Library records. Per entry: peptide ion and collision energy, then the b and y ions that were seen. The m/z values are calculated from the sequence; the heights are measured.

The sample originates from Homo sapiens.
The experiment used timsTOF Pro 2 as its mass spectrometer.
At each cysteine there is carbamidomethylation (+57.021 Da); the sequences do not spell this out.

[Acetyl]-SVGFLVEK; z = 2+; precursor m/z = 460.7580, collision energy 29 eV
(229.118;839) b2
(286.140;999) b3
(375.224;727) y3
(433.208;464) b4
(488.308;575) y4
(635.376;767) y5
(692.398;799) y6

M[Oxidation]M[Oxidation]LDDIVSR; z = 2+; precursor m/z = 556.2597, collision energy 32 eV
(262.151;937) y2
(295.078;564) b2
(361.219;254) y3
(474.303;200) y4
(523.189;391) b4
(589.330;721) y5
(638.216;408) b5
(704.357;742) y6
(751.300;230) b6
(817.441;999) y7
(850.369;278) b7
(964.477;259) y8

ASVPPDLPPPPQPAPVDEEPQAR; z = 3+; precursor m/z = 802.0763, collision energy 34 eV
(471.267;344) y4
(604.799;260) y11(2+)
(680.361;294) b7
(729.353;571) y6
(777.414;999) b8
(844.380;458) y7
(862.934;630) y16(2+)
(874.467;374) b9
(1025.516;483) y19(2+)
(1040.501;390) y9
(1074.042;714) y20(2+)
(1111.538;491) y10
(1196.631;579) b12

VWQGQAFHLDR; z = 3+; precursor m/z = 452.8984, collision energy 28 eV
(290.146;389) y2
(344.182;466) y5(2+)
(403.230;760) y3
(472.241;727) y8(2+)
(534.275;184) b9(2+)
(540.289;489) y4
(629.310;999) y10(2+)
(687.357;507) y5
(758.394;543) y6
(886.453;235) y7
(943.474;272) y8

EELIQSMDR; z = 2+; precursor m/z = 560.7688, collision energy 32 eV
(259.092;506) b2
(290.146;169) y2
(372.177;493) b3
(421.186;192) y3
(485.261;148) b4
(508.218;542) y4
(636.277;999) y5
(749.361;300) y6
(862.445;164) y7
(991.488;176) y8

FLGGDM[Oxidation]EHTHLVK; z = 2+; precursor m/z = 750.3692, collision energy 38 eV
(246.181;829) y2
(261.160;999) b2
(318.181;685) b3
(496.324;679) y4
(597.372;850) y5
(734.431;896) y6
(863.473;747) y7
(1010.509;520) y8
(1141.473;288) b10
(1239.579;129) y11

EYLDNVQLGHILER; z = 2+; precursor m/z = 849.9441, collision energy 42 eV
(304.162;199) y2
(417.246;577) y3
(521.224;565) b4
(530.330;496) y4
(635.267;919) b5
(667.389;589) y5
(724.410;999) y6
(734.336;391) b6
(837.494;583) y7
(965.553;658) y8
(1064.621;813) y9
(1178.664;341) y10
(1293.691;577) y11
(1406.775;434) y12
(1524.769;490) b13